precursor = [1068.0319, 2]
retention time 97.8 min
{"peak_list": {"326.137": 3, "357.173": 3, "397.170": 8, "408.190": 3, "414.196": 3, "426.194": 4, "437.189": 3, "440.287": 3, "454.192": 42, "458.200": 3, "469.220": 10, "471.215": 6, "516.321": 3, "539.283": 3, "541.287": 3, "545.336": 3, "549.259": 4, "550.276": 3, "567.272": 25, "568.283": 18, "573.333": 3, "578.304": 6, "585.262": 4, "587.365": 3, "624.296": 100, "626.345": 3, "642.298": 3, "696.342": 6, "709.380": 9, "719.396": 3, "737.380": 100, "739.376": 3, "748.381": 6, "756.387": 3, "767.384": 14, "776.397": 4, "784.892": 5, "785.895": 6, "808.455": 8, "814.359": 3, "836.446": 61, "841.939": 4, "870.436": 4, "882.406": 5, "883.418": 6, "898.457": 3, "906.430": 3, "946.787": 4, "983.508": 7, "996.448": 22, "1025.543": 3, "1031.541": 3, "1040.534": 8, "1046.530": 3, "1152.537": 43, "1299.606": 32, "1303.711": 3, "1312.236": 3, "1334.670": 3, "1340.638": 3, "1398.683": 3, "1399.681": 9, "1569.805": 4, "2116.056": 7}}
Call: [-17.0265]-QVDAGLGLVFGVNDAGAVFM[+15.9949]R
Probability correct: 0.99
Close rivals: none found
PTMs: cyclisation to pyroglutamate on the N-terminus and oxidation on M20
Elemental formula: C95H147N25O29S
Calculated mass: 2134.0517 Da
Bond coverage: 15 of 20
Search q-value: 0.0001
Measured neutral mass: 2134.049 Da
Residues whose order the peaks leave open: Q1-D3, G16-A17, F19-R21
Annotation:
- b3, 326.137
- internal DAGL, 357.173
- b4, 397.170
- a5, 426.194
- b5, 454.192
- y3, 469.220
- b6-H2O, 549.259
- y4-H2O, 550.276
- b6, 567.272
- y4, 568.283
- b7, 624.296
- y6, 696.342
- a8, 709.380
- b8, 737.380
- y14++, 756.387
- y7, 767.384
- y15++, 784.892
- a9, 808.455
- b9, 836.446
- y8, 882.406
- b10, 983.508
- y9, 996.448
- b11, 1040.534
- y11, 1152.537
- y12, 1299.606
- y13-CH4SO, 1334.670
- y13, 1398.683

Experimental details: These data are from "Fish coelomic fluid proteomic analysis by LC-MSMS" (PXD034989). Digestion: trypsin. The instrument in this experiment was timsTOF Pro.